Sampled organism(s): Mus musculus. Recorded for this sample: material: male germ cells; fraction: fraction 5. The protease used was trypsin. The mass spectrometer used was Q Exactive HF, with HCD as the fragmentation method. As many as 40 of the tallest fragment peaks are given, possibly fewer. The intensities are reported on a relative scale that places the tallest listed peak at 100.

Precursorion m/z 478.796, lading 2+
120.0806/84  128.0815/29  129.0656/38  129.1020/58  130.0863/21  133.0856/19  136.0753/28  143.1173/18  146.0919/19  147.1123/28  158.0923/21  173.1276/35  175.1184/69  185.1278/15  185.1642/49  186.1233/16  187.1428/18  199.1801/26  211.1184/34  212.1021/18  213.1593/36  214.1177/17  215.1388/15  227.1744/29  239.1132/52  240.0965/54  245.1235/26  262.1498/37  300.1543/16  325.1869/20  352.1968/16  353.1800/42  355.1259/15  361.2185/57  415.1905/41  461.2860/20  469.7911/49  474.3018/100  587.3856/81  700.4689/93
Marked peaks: 175.1184 is y1, 262.1498 is y2, 361.2185 is y3, 474.3018 is y4, 587.3856 is y5, 700.4689 is y6, 158.0923 is y1-NH3, 245.1235 is y2-NH3, 239.1132 is b2-H2O, 240.0965 is b2-NH3, 352.1968 is b3-H2O, 353.1800 is b3-NH3, 469.7911 is prec-H2O²⁺, 185.1642 is int. LV-CO, 199.1801 is int. LL-CO, 213.1593 is int. LV, 227.1744 is int. LL
Match: QQLLLVSR
Estimated confidence: high
Molecular formula: C42H77N13O12; Intensity explained: 57%; Protein: Conserved oligomeric Golgi complex subunit 7 (Cog7, Q3UM29); Protein positions: 592-599; Neutral mass: 955.577 Da; Residues whose order the peaks leave open: none